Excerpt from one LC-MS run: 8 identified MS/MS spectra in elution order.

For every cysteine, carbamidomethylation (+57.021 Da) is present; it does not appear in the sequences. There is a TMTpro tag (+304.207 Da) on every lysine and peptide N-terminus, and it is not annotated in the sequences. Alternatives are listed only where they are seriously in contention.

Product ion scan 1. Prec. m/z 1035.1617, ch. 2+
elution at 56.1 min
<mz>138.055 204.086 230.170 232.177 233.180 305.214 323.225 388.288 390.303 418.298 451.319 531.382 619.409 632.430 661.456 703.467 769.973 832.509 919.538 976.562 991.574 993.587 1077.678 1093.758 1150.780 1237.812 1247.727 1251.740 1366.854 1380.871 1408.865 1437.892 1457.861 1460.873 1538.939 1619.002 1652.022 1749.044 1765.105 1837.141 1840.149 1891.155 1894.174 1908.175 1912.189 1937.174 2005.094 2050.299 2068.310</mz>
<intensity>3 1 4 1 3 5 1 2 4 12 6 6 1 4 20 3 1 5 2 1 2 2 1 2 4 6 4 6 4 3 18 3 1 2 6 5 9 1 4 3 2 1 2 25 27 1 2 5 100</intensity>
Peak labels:
451.319,y1+
661.456,y3+
1093.758,y4+
1150.780,y5+
1237.812,y6+
619.409,y6++
1366.854,y7+
1437.892,y8+
1538.939,y9+
769.973,y9++
1652.022,y10+
418.298,b1+
531.382,b2+
632.430,b3+
703.467,b4+
832.509,b5+
919.538,b6+
976.562,b7+
1408.865,b8+
1619.002,b10+
390.303,a1+
1380.871,a8+
305.214,cleaved tag
Rank 1: IITAESGKPLK
How sure: 99%
Precursor error: +0.5 ppm
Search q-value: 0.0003

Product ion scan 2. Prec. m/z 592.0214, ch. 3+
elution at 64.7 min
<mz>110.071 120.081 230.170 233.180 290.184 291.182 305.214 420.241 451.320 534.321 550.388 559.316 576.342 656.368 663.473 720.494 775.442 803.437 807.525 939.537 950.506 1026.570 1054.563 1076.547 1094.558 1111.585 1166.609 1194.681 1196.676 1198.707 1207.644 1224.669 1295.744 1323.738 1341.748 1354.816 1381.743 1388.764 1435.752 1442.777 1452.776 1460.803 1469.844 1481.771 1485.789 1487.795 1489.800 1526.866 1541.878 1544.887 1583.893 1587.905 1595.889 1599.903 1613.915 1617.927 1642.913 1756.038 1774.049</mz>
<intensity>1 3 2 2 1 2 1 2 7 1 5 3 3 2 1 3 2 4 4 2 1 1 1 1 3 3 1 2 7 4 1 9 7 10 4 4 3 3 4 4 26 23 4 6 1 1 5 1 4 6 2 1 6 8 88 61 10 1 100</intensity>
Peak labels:
451.320,y1+
550.388,y2+
663.473,y3+
720.494,y4+
807.525,y5+
1198.707,y8+
1354.816,y9+
420.241,b1+
576.342,b2+
1054.563,b6+
1111.585,b7+
1224.669,b8+
1323.738,b9+
559.316,b2-NH3+
656.368,b3-NH3+
803.437,b4-NH3+
950.506,b5-NH3+
1094.558,b7-NH3+
1207.644,b8-NH3+
1026.570,a6+
1196.676,a8+
1295.744,a9+
1774.049,precursor+
120.081,imm. F
305.214,cleaved tag
Rank 1: DRPFFSGLVK
How sure: 99%
Precursor error: -0.6 ppm
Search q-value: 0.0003

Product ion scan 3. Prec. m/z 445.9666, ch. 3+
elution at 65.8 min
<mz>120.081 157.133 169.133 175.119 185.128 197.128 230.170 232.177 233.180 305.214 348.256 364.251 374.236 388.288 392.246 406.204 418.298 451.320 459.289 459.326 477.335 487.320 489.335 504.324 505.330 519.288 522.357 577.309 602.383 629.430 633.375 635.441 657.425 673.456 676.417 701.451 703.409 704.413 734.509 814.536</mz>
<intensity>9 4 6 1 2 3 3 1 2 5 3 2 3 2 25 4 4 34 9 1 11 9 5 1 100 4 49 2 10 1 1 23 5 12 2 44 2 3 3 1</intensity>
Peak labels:
451.320,y1+
522.357,y2+
635.441,y3+
734.509,y4+
392.246,b1+
505.330,b2+
602.383,b3+
701.451,b4+
814.536,b5+
487.320,b2-H2O+
364.251,a1+
477.335,a2+
673.456,a4+
157.133,internal LA-CO
169.133,internal PV-CO
185.128,internal LA
197.128,internal PV
305.214,cleaved tag
Rank 1: SIPVLAK
How sure: 99%
Precursor error: -0.2 ppm
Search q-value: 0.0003

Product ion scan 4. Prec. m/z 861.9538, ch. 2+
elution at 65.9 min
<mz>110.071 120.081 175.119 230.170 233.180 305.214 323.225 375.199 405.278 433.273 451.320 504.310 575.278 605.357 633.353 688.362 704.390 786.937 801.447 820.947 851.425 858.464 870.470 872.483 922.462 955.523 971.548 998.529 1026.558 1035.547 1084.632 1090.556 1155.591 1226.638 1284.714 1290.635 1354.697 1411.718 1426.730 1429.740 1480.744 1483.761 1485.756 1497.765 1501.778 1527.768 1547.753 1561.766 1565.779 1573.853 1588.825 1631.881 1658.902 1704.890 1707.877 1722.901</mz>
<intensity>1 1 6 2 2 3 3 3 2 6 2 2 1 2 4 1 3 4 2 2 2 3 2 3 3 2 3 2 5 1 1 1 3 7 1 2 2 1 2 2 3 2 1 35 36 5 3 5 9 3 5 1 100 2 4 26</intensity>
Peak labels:
175.119,y1+
375.199,y3+
575.278,y5+
688.362,y6+
801.447,y7+
872.483,y8+
1090.556,y10+
1290.635,y12+
433.273,b1+
504.310,b2+
633.353,b3+
704.390,b4+
851.425,b5+
922.462,b6+
1035.547,b7+
955.523,y9-CH4SO+
1026.558,y10-CH4SO+
1226.638,y12-CH4SO+
858.464,b6-CH4SO+
971.548,b7-CH4SO+
1084.632,b8-CH4SO+
1284.714,b10-CH4SO+
405.278,a1+
605.357,a3+
1722.901,precursor+
305.214,cleaved tag
Rank 1: QAEAM(ox)ALLAEAER
How sure: 90%
Precursor error: -0.7 ppm
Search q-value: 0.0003

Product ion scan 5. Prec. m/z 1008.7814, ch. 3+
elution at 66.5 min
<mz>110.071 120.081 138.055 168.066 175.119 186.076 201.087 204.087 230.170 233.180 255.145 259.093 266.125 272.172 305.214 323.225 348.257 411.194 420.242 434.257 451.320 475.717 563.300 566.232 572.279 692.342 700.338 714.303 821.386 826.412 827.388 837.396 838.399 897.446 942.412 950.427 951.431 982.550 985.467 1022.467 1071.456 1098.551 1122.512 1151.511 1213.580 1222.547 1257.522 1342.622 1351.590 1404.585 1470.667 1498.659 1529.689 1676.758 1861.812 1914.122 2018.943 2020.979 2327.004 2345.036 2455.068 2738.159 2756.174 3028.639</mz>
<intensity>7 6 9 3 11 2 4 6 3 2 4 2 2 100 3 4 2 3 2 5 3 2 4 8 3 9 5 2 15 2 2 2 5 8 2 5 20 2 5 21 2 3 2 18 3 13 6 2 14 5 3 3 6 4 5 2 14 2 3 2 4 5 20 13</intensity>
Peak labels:
175.119,y1+
272.172,y2+
572.279,y5+
700.338,y6+
837.396,y7+
1470.667,y12+
434.257,b1+
563.300,b2+
692.342,b3+
821.386,b4+
950.427,b5+
255.145,y2-NH3+
110.071,imm. H
120.081,imm. F
305.214,cleaved tag
Rank 1: EEEEEAEAEFGEEDLFHQQGDPR
How sure: 99%
Precursor error: -0.2 ppm
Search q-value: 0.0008

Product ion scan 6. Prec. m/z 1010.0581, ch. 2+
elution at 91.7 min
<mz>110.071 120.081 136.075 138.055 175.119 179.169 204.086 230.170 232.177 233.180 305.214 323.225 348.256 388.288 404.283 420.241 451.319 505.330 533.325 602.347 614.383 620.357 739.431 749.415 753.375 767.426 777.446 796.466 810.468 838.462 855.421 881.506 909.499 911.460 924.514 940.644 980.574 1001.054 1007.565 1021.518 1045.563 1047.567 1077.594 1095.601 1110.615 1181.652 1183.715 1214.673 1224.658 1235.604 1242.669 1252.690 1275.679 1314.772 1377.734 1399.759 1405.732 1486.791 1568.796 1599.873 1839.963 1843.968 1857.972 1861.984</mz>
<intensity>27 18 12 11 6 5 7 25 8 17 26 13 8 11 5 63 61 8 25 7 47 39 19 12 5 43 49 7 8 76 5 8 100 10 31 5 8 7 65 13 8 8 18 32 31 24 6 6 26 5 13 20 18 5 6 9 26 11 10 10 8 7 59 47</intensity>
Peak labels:
451.319,y1+
614.383,y2+
777.446,y3+
924.514,y4+
1110.615,y6+
1181.652,y7+
1252.690,y8+
1399.759,y9+
1486.791,y10+
1599.873,y11+
420.241,b1+
533.325,b2+
620.357,b3+
767.426,b4+
838.462,b5+
909.499,b6+
1095.601,b8+
1242.669,b9+
1405.732,b10+
1568.796,b11+
602.347,b3-H2O+
749.415,b4-H2O+
1077.594,b8-H2O+
1224.658,b9-H2O+
505.330,a2+
739.431,a4+
810.468,a5+
881.506,a6+
1214.673,a9+
1377.734,a10+
1001.054,precursor-H2O++
120.081,imm. F
136.075,imm. Y
305.214,cleaved tag
Rank 1: DLSFAAVSFYYK
How sure: 99%
Precursor error: +0.3 ppm
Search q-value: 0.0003

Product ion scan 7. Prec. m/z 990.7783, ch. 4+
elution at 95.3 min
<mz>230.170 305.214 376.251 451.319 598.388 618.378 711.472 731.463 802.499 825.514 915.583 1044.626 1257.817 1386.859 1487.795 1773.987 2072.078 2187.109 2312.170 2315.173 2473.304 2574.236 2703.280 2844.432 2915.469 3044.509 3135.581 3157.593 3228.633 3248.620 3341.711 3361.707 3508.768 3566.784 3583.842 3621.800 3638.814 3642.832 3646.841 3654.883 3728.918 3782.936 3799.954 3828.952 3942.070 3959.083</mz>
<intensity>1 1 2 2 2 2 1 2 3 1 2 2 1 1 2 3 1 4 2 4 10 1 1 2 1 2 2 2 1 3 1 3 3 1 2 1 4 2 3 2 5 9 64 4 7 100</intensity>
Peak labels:
451.319,y1+
598.388,y2+
711.472,y3+
825.514,y4+
1257.817,y5+
1386.859,y6+
1773.987,y9+
2473.304,y15+
376.251,b1+
618.378,b3+
731.463,b4+
802.499,b5+
915.583,b6+
1044.626,b7+
1487.795,b12+
2072.078,b17+
2187.109,b18+
2574.236,b21+
2703.280,b22+
3135.581,b23+
305.214,cleaved tag
Rank 1: ALELAIEAGAEDVREAEDEEEEKNLFK
How sure: 99%
Precursor error: +0.2 ppm
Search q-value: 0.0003

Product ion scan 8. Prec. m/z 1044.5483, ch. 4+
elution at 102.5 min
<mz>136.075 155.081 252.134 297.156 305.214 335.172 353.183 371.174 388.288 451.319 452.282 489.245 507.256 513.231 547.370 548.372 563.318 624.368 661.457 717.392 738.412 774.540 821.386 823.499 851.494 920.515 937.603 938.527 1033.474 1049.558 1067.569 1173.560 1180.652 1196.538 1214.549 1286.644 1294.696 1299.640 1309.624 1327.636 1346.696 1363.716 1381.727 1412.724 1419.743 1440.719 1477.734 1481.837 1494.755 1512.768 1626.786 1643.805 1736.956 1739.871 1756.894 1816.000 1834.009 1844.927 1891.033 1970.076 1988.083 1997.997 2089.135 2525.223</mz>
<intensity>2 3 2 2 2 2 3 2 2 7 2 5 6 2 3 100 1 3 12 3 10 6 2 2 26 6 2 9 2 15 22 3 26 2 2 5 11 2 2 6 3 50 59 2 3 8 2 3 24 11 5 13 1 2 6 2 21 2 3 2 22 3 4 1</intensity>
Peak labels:
451.319,y1+
548.372,y2+
661.457,y3+
774.540,y4+
937.603,y5+
1481.837,y10+
1736.956,y13+
1834.009,y14+
1891.033,y15+
1988.083,y16+
2089.135,y17+
452.282,b1+
624.368,b3+
738.412,b4+
851.494,b5+
938.527,b6+
1067.569,b7+
1180.652,b8+
1294.696,b9+
1381.727,b10+
1512.768,b11+
1643.805,b12+
1756.894,b13+
1816.000,y14-H2O+
1970.076,y16-H2O+
920.515,b6-H2O+
1049.558,b7-H2O+
1363.716,b10-H2O+
1494.755,b11-H2O+
1626.786,b12-NH3+
1739.871,b13-NH3+
1997.997,b16-H2O+
823.499,a5+
155.081,internal PG
252.134,internal PGP
353.183,internal TPGP
371.174,internal PIC
507.256,internal PGPPGT
563.318,internal PPGTPI
136.075,imm. Y
305.214,cleaved tag
Rank 1: FTANISELNSMMLSTAATPGPPGTPICSSYLIPK
How sure: 99%
Precursor error: -0.2 ppm
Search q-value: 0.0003

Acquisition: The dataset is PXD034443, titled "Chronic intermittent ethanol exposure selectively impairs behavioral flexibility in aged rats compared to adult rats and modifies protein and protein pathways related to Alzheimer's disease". The material is from Rattus norvegicus. Hippocampus homogenized in 8 M urea/HEPES by sonication, reduced with TCEP, alkylated with iodoacetamide, trypsin digested; TMTpro labelled, fractionated, phosphopeptides enriched for phospho runs; analysed on Q Exactive HF. Experimental condition: material: hippocampus; time: aged (70 weeks old at start); tmt mix: ethanol gavage and water gavage rats; fraction: 18. The protease here was trypsin. Data were collected on Q Exactive HF.